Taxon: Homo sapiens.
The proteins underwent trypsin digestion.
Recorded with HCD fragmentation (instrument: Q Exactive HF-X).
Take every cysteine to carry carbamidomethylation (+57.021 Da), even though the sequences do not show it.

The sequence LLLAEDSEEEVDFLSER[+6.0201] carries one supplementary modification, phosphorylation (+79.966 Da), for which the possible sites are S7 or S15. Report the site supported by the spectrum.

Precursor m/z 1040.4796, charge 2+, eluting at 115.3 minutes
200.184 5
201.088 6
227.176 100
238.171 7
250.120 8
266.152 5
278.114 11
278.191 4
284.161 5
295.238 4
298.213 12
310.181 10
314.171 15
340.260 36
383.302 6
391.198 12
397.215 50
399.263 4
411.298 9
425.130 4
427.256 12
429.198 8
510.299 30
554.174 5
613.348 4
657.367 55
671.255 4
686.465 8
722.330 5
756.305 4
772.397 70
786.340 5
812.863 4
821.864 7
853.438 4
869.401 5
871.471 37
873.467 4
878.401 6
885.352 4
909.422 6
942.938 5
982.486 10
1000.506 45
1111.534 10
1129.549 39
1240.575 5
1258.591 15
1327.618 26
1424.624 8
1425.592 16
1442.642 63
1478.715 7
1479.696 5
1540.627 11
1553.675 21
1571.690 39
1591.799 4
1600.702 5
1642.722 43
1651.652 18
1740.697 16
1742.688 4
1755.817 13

Localized to S7: LLLAEDS[+79.9663]EEEVDFLSER[+6.0201]. The ions y3 at 397.215, y5 at 657.367 and y6 at 772.397 fit S7 and not S15.

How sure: 0.99
Fragment annotation: AE internal (201.088) | b2 (227.176) | LLA internal (298.213) | y2 (310.181) | LAE internal (314.171) | b3 (340.260) | a4 (383.302) | y3 (397.215) | b4 (411.298) | LLAE internal (427.256) | LAED internal (429.198) | y4 (510.299) | y5 (657.367) | y6 (772.397) | y13-H3PO4^2 (786.340) | y14-H3PO4^2 (821.864) | b8-H3PO4 (853.438) | y7 (871.471) | y15-H3PO4^2 (878.401) | y8 (1000.506) | y9 (1129.549) | y10-H2O (1240.575) | y10 (1258.591) | y11-H3PO4 (1327.618) | y11 (1425.592) | y12-H3PO4 (1442.642) | y12 (1540.627) | y13-H3PO4 (1571.690) | y14-H3PO4 (1642.722) | y13-H2O (1651.652) | y14 (1740.697) | y15-H3PO4 (1755.817)